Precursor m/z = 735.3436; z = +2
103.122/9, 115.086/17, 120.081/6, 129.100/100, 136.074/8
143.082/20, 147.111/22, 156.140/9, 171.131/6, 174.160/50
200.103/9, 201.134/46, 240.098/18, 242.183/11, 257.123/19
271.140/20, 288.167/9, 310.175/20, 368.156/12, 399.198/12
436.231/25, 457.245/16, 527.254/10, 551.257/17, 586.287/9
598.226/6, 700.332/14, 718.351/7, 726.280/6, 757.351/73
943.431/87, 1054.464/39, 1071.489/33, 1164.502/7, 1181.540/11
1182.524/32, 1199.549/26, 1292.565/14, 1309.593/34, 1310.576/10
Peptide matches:
1. AAQQQWGNEFYK [almost certain]
Mods: none
Formula: C67H92N18O20
Precursor error: -0.6 ppm
Matched intensity: 61%
Backbone bonds with an ion: 10 of 11
Observed mass: 1468.673 Da
Identified fragments:
y7	943.43
y6	757.35
y8-NH3	1054.46
y10-H2O	1309.59
y8	1071.49
y9-NH3	1182.52
y9	1199.55
y1	147.11
b2	143.08
y2	310.18
b3	271.14
internal QQ	257.12
a2	115.09
y3	457.25
y5	700.33
b4	399.20
y9-H2O	1181.54
b5	527.25
y10-NH3	1310.58
internal AQ	200.10
y4	586.29
imm(Y)	136.07
imm(F)	120.08

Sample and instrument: Proteolysis: trypsin.